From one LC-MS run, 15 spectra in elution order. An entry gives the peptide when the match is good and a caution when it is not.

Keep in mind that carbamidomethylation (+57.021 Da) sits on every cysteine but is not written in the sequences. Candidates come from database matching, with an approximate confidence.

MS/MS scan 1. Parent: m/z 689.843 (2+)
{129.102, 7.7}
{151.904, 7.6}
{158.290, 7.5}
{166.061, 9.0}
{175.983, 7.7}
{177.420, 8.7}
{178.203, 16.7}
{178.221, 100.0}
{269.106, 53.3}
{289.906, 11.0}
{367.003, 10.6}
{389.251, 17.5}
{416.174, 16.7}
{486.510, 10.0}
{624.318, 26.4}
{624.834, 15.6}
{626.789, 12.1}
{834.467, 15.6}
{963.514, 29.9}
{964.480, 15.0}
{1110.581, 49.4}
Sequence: MHFESGSTLK[GG]K, probability 95%
Mods: a diglycine remnant of ubiquitin on K10 | Calculated mass: 1377.6711 Da | Backbone bonds with an ion: 5 of 10 | Order taken from the database: S5-L9, K10-K11
Peak labels: y(1)-H2O = 129.10, b(2) = 269.11, y(2) = 389.25, b(3) = 416.17, y(10)++ = 624.32, y(7) = 834.47, y(8) = 963.51, y(9) = 1110.58

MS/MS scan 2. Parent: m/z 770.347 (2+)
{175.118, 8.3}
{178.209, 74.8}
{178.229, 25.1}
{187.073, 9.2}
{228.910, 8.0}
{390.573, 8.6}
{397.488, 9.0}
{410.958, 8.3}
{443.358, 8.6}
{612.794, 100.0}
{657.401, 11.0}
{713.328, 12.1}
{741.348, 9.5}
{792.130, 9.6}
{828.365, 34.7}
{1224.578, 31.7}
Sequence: GEEPGK[GG]SCGYSVR, probability 90%
Mods: a diglycine remnant of ubiquitin on K6 | Calculated mass: 1538.6784 Da | Backbone bonds with an ion: 5 of 12 | Order taken from the database: G1-E2, P4-K6, C8-V12
Peak labels: y(1) = 175.12, b(2) = 187.07, y(10)++ = 612.79, y(6) = 741.35, y(7) = 828.37, y(10) = 1224.58

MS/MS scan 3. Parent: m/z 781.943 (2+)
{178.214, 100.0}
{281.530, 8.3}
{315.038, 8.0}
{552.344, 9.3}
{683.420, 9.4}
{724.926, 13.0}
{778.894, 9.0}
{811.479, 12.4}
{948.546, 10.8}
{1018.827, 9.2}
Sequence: ATLSK[GG]HQAVQLPR, probability 90%
Mods: a diglycine remnant of ubiquitin on K5 | Calculated mass: 1561.8689 Da | Backbone bonds with an ion: 3 of 12 | Order taken from the database: A1-K5, A8-R13
Peak labels: y(6) = 683.42, y(7) = 811.48, y(8) = 948.55

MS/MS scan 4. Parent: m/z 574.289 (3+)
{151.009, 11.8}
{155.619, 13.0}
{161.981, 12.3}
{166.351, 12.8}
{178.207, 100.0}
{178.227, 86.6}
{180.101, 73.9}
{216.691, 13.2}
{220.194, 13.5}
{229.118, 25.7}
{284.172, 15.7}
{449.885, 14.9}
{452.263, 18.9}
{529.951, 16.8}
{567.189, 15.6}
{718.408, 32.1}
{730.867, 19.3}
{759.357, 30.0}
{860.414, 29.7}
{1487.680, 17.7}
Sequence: LM[Oxidation]SAISK[GG]TFCPAHK, probability 90%
Mods: oxidation on M2 and a diglycine remnant of ubiquitin on K7 | Calculated mass: 1719.8436 Da | Backbone bonds with an ion: 5 of 13 | Order taken from the database: L1-M2, S3-K7, F9-C10, P11-A12, H13-K14
Peak labels: y(2) = 284.17, y(4) = 452.26, y(12)++ = 730.87, y(6) = 759.36, y(7) = 860.41

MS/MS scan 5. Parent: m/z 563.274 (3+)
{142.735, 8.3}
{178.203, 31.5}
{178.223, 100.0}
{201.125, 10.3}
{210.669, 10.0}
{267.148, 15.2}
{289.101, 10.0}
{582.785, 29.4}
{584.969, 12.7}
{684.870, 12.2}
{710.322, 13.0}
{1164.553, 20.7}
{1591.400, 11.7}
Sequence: FFTQPDK[GG]NFSNTK, probability 50% / FFTQPDKNFSNTK[GG], probability 10%
Peak labels for the leading candidate: a(2) = 267.15, y(9)++ = 582.79, y(9) = 1164.55

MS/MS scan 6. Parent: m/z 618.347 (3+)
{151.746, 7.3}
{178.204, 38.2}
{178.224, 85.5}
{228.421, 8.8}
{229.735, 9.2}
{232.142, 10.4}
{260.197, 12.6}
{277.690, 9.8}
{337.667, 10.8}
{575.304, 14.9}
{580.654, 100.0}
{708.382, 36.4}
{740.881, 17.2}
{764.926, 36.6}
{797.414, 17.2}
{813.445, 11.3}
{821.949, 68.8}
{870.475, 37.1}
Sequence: LPNLGK[GG]HEKFSEVLK, probability 60% / LPNLGKHEK[GG]FSEVLK, probability 25% / LPNLGKHEKFSEVLK[GG], probability 5%
Peak labels for the leading candidate: y(2) = 260.20, y(14)+++ = 580.65, y(11)++ = 708.38, y(12)++ = 764.93, b(13)++ = 797.41, y(13)-NH3++ = 813.45, y(13)++ = 821.95, y(14)++ = 870.48

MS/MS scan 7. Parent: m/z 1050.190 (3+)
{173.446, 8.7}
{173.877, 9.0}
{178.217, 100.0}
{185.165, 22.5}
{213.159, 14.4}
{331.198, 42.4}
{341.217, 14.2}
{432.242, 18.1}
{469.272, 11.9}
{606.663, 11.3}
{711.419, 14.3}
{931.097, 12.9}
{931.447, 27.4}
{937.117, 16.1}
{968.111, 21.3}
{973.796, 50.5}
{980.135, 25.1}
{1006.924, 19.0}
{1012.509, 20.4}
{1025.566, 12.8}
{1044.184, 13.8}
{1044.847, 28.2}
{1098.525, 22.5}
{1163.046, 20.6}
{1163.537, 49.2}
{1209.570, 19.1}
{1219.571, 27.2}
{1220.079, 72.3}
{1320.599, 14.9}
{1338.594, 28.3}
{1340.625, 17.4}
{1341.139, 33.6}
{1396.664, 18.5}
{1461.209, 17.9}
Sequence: VLQQK[GG]LEAIEDDSVKETDSSSASAATPSK, probability 90%
Mods: a diglycine remnant of ubiquitin on K5 | Calculated mass: 3147.5419 Da | Backbone bonds with an ion: 10 of 28 | Order taken from the database: V1-L2, A8-K15, T17-A25, P27-K29
Peak labels: a(2) = 185.17, b(2) = 213.16, y(3) = 331.20, b(3) = 341.22, y(4) = 432.24, b(4) = 469.27, b(5) = 711.42, b(17)-NH3++ = 1012.51, parent-H2O+++ = 1044.18, y(22)++ = 1098.53, y(23)++ = 1163.05, y(23)++ iso1 = 1163.54, y(13) = 1209.57, y(24)++ = 1219.57, y(24)++ iso1 = 1220.08, y(14)-H2O = 1320.60, y(14) = 1338.59, y(25)++ = 1340.63

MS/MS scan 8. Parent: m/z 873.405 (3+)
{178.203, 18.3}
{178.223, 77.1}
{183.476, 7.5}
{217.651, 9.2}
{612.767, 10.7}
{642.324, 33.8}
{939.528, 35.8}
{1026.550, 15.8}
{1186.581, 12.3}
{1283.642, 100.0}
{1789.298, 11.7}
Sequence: QDMCK[GG]AATESVPCSPSPLAGEIR, probability 60%
Peak labels: y(12)++ = 642.32, y(9) = 939.53, y(10) = 1026.55, y(11) = 1186.58, y(12) = 1283.64

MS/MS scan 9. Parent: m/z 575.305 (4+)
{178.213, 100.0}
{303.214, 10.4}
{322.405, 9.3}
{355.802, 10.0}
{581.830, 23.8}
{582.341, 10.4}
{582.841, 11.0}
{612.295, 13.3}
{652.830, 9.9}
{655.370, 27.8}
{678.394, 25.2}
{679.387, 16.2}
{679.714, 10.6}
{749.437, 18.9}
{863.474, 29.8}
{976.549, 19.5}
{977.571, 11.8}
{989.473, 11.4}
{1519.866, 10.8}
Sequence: K[GG]RQPDSYFSVLNAFIDRK, probability 90%
Mods: a diglycine remnant of ubiquitin on K1 | Calculated mass: 2297.1917 Da | Backbone bonds with an ion: 8 of 17 | Order taken from the database: K1-Y7, F14-D16, R17-K18
Peak labels: y(2) = 303.21, y(10)++ = 581.83, b(9)++ = 612.30, b(10)-H2O++ = 652.83, y(11)++ = 655.37, y(5) = 678.39, y(6) = 749.44, y(7) = 863.47, y(8) = 976.55, b(7) = 989.47

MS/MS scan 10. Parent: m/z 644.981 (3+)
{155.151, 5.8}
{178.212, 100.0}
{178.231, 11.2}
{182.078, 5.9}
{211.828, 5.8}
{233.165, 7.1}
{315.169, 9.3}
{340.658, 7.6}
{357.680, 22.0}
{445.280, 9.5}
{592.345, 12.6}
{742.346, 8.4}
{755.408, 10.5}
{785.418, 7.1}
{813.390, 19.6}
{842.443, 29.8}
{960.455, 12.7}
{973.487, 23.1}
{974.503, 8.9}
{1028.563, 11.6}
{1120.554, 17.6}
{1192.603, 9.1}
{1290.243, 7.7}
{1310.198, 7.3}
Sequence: DGK[GG]NNVAFMSYFLQGK, probability 90%
Mods: a diglycine remnant of ubiquitin on K3 | Calculated mass: 1931.9200 Da | Backbone bonds with an ion: 7 of 15 | Order taken from the database: D1-V6, L13-K16
Peak labels: y(3)-NH3 = 315.17, y(4) = 445.28, y(5) = 592.35, b(6) = 742.35, y(6) = 755.41, b(7) = 813.39, y(7) = 842.44, b(8) = 960.46, y(8) = 973.49, y(9) = 1120.55

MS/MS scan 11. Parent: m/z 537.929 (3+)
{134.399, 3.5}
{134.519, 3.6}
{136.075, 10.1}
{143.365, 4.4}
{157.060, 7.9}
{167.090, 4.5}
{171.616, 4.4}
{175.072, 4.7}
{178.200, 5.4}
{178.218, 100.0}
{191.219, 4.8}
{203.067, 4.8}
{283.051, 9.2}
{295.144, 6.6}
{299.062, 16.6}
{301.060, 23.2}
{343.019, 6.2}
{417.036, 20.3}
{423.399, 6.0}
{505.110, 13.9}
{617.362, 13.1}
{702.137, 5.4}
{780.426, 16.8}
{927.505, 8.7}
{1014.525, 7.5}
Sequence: SDFFTSFYDK[GG]LK, probability 75% / SDFFTSFYDKLK[GG], probability 15%
Peak labels for the leading candidate: Y immonium = 136.08, a(2) = 175.07, b(2) = 203.07, y(4) = 617.36, y(5) = 780.43, y(7) = 1014.53

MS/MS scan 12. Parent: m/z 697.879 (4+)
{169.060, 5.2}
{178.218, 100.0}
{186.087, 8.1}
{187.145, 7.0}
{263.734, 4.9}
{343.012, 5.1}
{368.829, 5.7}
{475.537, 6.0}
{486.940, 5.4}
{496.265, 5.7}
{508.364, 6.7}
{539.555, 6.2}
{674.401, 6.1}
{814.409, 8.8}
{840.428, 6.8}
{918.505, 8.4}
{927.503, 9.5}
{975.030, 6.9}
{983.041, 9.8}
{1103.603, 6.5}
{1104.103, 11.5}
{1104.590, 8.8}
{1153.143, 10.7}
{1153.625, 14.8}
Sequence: GQNALVELQTQRPIALELYK[GG]DFK, probability 85%
Mods: a diglycine remnant of ubiquitin on K20 | Calculated mass: 2787.4919 Da | Backbone bonds with an ion: 6 of 22 | Order taken from the database: G1-Q2, N3-L5, E7-Q9, T10-E17, Y19-K23
Peak labels: b(2)-NH3 = 169.06, b(2) = 186.09, y(5) = 814.41, y(14)++ = 918.51, y(6) = 927.50, y(17)++ = 1103.60, y(17)++ iso1 = 1104.10, y(18)++ = 1153.14

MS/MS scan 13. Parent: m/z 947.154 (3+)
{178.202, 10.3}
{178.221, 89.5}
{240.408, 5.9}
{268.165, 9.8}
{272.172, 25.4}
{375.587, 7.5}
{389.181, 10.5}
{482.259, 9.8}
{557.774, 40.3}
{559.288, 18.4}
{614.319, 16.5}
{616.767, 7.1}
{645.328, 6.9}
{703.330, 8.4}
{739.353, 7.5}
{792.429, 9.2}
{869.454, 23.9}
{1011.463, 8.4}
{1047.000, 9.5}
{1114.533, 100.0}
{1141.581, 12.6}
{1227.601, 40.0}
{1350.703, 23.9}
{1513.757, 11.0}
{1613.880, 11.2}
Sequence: IGPYQPNVPVGIDYVIPK[GG]TGFYCK, probability 85% / IGPYQPNVPVGIDYVIPKTGFYCK[GG], probability 5%
Mods: a diglycine remnant of ubiquitin on K18 | Calculated mass: 2838.4415 Da | Backbone bonds with an ion: 7 of 23 | Order taken from the database: I1-P3, Y4-Q5, P6-V8, P9-D13, P17-K24
Peak labels for the leading candidate: b(3) = 268.17, PYQ internal = 389.18, PVGID internal = 482.26, y(8)++ = 557.77, b(5) = 559.29, y(9)++ = 614.32, PVGIDY internal = 645.33, b(8) = 869.45, y(8) = 1114.53, y(9) = 1227.60, b(13) = 1350.70, b(14) = 1513.76

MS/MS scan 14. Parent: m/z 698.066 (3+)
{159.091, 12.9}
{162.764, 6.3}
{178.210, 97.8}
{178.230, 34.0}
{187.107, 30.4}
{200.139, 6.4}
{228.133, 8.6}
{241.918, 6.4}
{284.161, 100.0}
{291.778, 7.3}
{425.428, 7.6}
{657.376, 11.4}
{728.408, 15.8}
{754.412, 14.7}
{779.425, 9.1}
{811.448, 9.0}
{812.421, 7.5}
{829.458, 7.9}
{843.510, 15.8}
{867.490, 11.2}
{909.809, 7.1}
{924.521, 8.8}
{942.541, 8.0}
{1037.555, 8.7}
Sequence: QVLLGDQIPK[GG]FAVATLPPA, probability 90%
Mods: a diglycine remnant of ubiquitin on K10 | Calculated mass: 2091.1728 Da | Backbone bonds with an ion: 5 of 18 | Order taken from the database: Q1-V2, L3-Q7, P9-L16, P18-A19
Peak labels: y(2) = 187.11, a(2) = 200.14, b(2) = 228.13, y(3) = 284.16, PK[GG]FAVA internal = 728.41, b(7) = 754.41, b(8) = 867.49, y(17)-NH3++ = 924.52

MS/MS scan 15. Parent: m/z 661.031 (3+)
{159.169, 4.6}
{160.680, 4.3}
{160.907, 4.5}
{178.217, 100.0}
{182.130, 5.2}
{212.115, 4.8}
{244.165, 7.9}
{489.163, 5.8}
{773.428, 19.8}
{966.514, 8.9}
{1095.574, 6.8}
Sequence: K[GG]QLAAFLEGFYEIIPK, probability 90%
Mods: a diglycine remnant of ubiquitin on K1 | Calculated mass: 1980.0720 Da | Backbone bonds with an ion: 4 of 15 | Order taken from the database: K1-F6, G9-I14, P15-K16
Peak labels: y(2) = 244.17, b(6) = 773.43, y(8) = 966.51, y(9) = 1095.57

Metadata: The sample was sourced from Homo sapiens. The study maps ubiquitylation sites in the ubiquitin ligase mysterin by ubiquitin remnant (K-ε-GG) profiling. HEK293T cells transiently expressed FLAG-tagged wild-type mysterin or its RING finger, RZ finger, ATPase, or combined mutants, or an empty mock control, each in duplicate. Experimental condition: strain: HEK293T; material: cells; genotype: mysterin RING finger mutant (H4014N) overexpression; extract: K-ε-GG ubiquitin remnant peptide enrichment. The digestion used trypsin. Run on Orbitrap Fusion Lumos, fragmented with HCD.